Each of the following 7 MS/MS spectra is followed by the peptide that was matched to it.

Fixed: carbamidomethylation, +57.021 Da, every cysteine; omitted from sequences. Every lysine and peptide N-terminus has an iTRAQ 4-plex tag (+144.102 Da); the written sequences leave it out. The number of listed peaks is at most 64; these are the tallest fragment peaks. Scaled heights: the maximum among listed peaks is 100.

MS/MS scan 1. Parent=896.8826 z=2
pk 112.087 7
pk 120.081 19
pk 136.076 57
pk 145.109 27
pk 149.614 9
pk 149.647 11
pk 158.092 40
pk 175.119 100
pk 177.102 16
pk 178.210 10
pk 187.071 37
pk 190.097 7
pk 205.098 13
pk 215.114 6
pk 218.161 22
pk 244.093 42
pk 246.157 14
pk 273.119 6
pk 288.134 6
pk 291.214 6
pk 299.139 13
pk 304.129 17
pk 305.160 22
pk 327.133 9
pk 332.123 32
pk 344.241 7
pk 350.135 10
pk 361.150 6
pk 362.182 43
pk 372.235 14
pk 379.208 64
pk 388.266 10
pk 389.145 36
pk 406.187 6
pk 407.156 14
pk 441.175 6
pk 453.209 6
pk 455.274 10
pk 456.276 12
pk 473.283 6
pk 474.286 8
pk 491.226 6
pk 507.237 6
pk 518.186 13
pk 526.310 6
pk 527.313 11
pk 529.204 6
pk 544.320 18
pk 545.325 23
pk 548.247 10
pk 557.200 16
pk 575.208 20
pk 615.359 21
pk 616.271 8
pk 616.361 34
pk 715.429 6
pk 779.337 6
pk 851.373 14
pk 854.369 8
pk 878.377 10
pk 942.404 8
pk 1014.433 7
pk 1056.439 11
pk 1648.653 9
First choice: TCTTENYYYYDR
Chance of being right: 99%
Modified residues: only the fixed ones | Chemical formula: C76[13C]3H109N18[15N]O27S | Intensity explained: 37% | Measured neutral mass: 1791.751 Da | Stretches of unproven order: T4-E5, Y10-D11
Ion assignments: y1 (175.119), imm. Y (136.076), y1-NH3 (158.092), internal ENY-H2O (389.145), tag ion (145.109), a1 (218.161), internal ENY (407.156), b1 (246.157), b6 (851.373), y7 (1056.439), y4 (616.271), y6 (942.404), imm. R-NH3 (112.087), b7 (1014.433), y2-NH3 (273.119), b3 (507.237), y5 (779.337), y3 (453.209), b2 (406.187), internal NYY (441.175)

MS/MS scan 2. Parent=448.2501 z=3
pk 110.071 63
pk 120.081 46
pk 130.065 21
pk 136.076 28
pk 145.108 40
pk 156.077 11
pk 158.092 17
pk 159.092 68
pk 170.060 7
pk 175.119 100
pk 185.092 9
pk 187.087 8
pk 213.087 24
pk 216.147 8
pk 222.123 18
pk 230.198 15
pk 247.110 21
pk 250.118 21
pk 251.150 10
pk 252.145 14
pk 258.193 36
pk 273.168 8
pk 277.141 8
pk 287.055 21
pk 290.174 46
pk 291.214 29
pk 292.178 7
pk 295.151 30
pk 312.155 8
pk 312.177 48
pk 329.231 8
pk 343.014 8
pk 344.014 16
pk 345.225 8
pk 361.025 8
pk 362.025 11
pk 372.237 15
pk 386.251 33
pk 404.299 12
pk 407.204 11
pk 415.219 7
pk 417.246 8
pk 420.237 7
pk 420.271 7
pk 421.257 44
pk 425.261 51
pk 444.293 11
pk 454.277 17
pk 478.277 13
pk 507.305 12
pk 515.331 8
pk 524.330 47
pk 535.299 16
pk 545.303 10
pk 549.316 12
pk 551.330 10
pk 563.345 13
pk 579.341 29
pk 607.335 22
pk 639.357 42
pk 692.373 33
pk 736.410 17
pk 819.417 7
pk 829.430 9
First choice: IYWPDVIHR
Chance of being right: 99%
Modified residues: only the fixed ones | Chemical formula: C62[13C]3H95N16[15N]O14 | Intensity explained: 56% | Measured neutral mass: 1341.728 Da | Stretches of unproven order: none
Ion assignments: y1 (175.119), imm. W (159.092), imm. H (110.071), y3 (425.261), y2 (312.177), y4 (524.330), b2 (421.257), y5 (639.357), tag ion (145.108), b1 (258.193), y2-NH3 (295.151), a3 (579.341), imm. Y (136.076), internal PD (213.087), b3 (607.335), y1-NH3 (158.092), y6 (736.410), a1 (230.198), y4-NH3 (507.305), internal IH (251.150), internal PD-CO (185.092), internal PDV (312.155), b5 (819.417)

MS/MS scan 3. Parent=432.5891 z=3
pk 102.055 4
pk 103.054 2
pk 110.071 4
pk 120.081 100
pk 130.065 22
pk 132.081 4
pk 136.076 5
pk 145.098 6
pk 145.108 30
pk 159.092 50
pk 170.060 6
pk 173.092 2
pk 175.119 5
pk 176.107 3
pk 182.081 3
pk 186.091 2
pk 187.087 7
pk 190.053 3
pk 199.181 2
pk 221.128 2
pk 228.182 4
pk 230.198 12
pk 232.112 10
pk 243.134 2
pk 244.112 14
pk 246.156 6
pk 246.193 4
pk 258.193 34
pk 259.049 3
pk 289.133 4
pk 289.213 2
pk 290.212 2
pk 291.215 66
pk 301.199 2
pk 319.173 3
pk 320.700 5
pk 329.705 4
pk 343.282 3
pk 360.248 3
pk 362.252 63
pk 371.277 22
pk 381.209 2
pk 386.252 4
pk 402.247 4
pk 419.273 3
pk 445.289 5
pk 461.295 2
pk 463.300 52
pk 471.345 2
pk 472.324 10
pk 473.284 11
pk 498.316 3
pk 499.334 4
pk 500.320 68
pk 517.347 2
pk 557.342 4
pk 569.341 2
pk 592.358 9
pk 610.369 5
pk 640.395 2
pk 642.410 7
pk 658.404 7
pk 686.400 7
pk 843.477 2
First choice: IIEWFTAK
Chance of being right: 99%
Modified residues: only the fixed ones | Chemical formula: C58[13C]6H98N12[15N]2O14 | Intensity explained: 74% | Measured neutral mass: 1294.745 Da | Stretches of unproven order: none
Ion assignments: imm. F (120.081), b3 (500.320), y1 (291.215), y2 (362.252), y3 (463.300), imm. W (159.092), b1 (258.193), tag ion (145.108), b2 (371.277), a1 (230.198), a3 (472.324), y4-H2O (592.358), b4 (686.400), a4 (658.404), internal TA-CO (145.098), y4 (610.369), y3-H2O (445.289), imm. E (102.055), a2 (343.282), internal TA (173.092), internal IE (243.134)

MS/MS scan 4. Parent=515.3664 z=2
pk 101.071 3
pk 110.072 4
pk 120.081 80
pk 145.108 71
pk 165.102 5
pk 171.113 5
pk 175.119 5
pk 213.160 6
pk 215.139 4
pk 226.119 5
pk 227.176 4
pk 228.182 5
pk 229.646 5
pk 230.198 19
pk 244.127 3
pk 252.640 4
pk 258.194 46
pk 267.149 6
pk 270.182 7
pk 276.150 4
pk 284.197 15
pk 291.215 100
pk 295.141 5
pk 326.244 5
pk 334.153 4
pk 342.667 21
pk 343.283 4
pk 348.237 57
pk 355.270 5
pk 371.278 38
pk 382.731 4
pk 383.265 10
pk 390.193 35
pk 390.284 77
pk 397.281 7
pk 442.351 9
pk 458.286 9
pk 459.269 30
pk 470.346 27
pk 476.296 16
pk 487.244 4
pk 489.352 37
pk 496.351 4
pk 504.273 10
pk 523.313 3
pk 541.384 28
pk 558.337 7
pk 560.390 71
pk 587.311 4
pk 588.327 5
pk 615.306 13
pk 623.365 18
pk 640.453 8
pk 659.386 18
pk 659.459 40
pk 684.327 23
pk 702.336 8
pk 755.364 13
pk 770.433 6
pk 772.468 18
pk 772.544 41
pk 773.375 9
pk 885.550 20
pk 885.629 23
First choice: ILVAVVK
Chance of being right: 98%
Modified residues: only the fixed ones | Chemical formula: C44[13C]6H92N10[15N]2O10 | Intensity explained: 55% | Measured neutral mass: 1028.718 Da | Stretches of unproven order: none
Ion assignments: y1 (291.215), y2 (390.284), tag ion (145.108), y4 (560.390), b1 (258.194), y6 (772.544), y5 (659.459), b2 (371.278), y3 (489.352), b4 (541.384), b3 (470.346), a1 (230.198), internal LVA (284.197), internal LVAV (383.265), a3 (442.351), b5 (640.453), internal VAV (270.182), internal LV (213.160), internal VA (171.113), a2 (343.283)

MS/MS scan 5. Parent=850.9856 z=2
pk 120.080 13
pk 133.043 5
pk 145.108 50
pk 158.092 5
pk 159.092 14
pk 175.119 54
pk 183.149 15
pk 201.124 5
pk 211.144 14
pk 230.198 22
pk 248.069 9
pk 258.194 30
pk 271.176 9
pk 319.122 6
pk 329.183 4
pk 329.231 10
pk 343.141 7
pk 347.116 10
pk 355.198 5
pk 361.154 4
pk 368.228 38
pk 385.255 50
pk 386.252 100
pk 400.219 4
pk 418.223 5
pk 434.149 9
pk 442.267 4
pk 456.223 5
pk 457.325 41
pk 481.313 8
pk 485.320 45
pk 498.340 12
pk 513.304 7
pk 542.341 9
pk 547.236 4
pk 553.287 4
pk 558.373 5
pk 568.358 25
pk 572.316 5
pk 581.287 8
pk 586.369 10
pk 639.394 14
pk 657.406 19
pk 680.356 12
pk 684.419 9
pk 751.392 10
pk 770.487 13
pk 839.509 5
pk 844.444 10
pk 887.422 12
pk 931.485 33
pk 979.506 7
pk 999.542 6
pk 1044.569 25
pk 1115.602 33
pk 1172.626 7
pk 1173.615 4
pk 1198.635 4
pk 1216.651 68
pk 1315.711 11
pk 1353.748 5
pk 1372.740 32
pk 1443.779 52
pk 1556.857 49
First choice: LAGVTALSCWLPLR
Chance of being right: 99%
Modified residues: only the fixed ones | Chemical formula: C75[13C]3H129N20[15N]O19S | Intensity explained: 84% | Measured neutral mass: 1699.957 Da | Stretches of unproven order: P12-L13
Ion assignments: b3 (386.252), y10 (1216.651), y1 (175.119), y13 (1443.779), y3 (385.255), tag ion (145.108), b4 (485.320), a4 (457.325), y3-NH3 (368.228), y7 (931.485), y9 (1115.602), y12 (1372.740), b1 (258.194), y8 (1044.569), b5-H2O (568.358), a1 (230.198), b6 (657.406), internal LP-CO (183.149), b6-H2O (639.394), imm. W (159.092), internal LP (211.144), b7 (770.487), y4 (498.340), y11 (1315.711), b5 (586.369), internal CW (347.116), b2 (329.231), y6 (844.444), y5 (684.419), y2-NH3 (271.176), internal SCW (434.149), internal SC (248.069), y4-NH3 (481.313), internal LSC-H2O (343.141), b9-H2O (999.542), internal CW-CO (319.122), a5 (558.373), b8-H2O (839.509), imm. C(cam) (133.043), y1-NH3 (158.092), internal VT (201.124), internal AGVT (329.183), internal LSCW (547.236), y10-H2O (1198.635), internal LSC (361.154)

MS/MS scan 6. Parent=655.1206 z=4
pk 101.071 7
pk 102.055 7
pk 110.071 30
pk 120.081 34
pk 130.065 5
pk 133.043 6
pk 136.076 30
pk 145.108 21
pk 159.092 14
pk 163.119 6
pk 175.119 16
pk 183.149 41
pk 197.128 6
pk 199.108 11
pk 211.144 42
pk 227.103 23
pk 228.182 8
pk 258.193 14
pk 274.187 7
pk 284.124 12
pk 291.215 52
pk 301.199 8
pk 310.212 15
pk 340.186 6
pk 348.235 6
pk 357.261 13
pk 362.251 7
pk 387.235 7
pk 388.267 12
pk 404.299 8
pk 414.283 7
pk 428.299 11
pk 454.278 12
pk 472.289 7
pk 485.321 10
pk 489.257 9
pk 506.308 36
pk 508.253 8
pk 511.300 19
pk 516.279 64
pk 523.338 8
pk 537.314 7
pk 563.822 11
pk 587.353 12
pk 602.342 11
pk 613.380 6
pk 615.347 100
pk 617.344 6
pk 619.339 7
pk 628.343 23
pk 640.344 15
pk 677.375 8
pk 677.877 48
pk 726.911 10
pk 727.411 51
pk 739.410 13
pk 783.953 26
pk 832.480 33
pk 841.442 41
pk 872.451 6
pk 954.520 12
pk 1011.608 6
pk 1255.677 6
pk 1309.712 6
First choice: IEEVPELPLVVEDKVEGYK
Chance of being right: 99%
Modified residues: only the fixed ones | Chemical formula: C112[13C]9H197N24[15N]3O36 | Intensity explained: 73% | Measured neutral mass: 2616.453 Da | Stretches of unproven order: P5-E6
Ion assignments: b4 (615.347), b3 (516.279), y1 (291.215), y10++ (727.411), y9++ (677.877), internal LP (211.144), internal LP-CO (183.149), b6 (841.442), y6++ (506.308), y12++ (832.480), imm. Y (136.076), y11++ (783.953), internal PE (227.103), y8++ (628.343), tag ion (145.108), y3 (511.300), internal PLV (310.212), y4 (640.344), b1 (258.193), y5 (739.410), a4 (587.353), y2 (454.278), b7 (954.520), internal PE-CO (199.108), y7++ (563.822), imm. E (102.055), b2 (387.235), y8-H2O++ (619.339), y1-NH3 (274.187), internal PEL (340.186), y8 (1255.677), internal VP (197.128), y6 (1011.608)

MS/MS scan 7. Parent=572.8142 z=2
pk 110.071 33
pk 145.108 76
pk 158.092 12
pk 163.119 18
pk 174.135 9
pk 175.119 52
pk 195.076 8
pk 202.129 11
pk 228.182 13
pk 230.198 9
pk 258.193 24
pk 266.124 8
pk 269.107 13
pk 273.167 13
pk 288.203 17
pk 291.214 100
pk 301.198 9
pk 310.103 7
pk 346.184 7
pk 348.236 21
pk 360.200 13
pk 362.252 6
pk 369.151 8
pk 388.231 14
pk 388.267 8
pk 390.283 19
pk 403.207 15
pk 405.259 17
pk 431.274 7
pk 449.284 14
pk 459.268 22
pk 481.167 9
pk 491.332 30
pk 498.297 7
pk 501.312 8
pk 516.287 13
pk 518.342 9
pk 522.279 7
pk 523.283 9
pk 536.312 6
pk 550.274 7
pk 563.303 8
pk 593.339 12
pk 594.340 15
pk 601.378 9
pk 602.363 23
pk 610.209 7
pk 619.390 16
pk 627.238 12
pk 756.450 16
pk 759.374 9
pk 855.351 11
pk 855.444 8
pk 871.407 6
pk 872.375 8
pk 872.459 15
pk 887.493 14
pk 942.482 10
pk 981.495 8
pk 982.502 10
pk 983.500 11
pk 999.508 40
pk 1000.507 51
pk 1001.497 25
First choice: QLNENQVR
Chance of being right: 90%
Modified residues: only the fixed ones | Chemical formula: C44[13C]3H81N16[15N]O16 | Intensity explained: 18% | Measured neutral mass: 1143.614 Da | Stretches of unproven order: N3-E4, N5-V7
Ion assignments: tag ion (145.108), y1 (175.119), y7 (872.459), b1 (273.167), y4 (516.287), y1-NH3 (158.092), y6 (759.374)

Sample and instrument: Organism(s): Mus musculus. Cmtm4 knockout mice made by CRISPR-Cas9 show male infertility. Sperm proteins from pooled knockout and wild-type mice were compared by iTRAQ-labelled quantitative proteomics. Digestion protease: trypsin. Data acquired on Q Exactive.